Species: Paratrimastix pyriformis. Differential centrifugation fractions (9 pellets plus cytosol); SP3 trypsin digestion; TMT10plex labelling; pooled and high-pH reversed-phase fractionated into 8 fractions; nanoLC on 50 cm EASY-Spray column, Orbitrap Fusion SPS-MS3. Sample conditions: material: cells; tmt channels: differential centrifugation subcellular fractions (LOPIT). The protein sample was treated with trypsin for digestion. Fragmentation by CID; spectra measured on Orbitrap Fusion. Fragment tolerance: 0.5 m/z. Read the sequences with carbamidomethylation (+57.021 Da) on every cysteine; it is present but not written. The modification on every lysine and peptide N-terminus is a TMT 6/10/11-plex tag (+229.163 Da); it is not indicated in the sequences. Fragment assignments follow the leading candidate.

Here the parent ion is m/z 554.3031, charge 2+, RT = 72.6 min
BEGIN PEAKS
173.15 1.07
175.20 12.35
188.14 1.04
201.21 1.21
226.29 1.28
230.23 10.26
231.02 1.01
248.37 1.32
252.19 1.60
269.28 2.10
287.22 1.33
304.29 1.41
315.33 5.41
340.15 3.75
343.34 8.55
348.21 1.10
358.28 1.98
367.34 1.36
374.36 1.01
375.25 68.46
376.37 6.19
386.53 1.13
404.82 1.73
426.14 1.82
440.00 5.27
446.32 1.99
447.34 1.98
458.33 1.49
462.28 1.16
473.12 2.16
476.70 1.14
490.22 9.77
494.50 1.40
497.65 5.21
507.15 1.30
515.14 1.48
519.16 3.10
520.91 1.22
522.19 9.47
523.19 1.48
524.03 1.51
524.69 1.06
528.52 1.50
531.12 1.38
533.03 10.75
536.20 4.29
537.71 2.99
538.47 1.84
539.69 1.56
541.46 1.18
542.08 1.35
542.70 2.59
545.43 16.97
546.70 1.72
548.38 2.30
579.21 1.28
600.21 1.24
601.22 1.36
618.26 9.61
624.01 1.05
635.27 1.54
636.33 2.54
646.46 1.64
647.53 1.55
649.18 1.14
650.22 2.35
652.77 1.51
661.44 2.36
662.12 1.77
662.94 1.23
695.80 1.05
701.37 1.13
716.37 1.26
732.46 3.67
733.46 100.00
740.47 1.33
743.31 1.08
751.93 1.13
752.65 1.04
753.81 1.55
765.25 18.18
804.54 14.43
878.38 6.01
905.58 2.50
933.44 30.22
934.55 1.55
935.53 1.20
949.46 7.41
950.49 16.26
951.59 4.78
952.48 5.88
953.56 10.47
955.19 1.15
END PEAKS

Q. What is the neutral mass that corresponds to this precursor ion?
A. Take the m/z, subtract 1.00728, multiply what remains by 2, and you get 1106.592 Da.

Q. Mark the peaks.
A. {"175.20": "y1 +R", "375.25": "y3 +AE", "765.25": "y6 +FQD", "343.34": "b1 +L", "733.46": "b4 +FQD", "804.54": "b5 +A", "933.44": "b6 +E", "473.12": "y4-NH3", "315.33": "a1", "905.58": "a6", "490.22": "y4 or b2", "618.26": "y5 or b3", "545.43": "prec-H2O^2+", "376.37": "y3 isotope", "934.55": "b6 isotope"}

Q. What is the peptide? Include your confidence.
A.
1. LFQDAER, 0.99

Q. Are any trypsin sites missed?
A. The peptide contains none.

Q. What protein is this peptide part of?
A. EF-hand domain-containing protein (PAPYR_8418, A0ABQ8UE53), residues 594 to 600.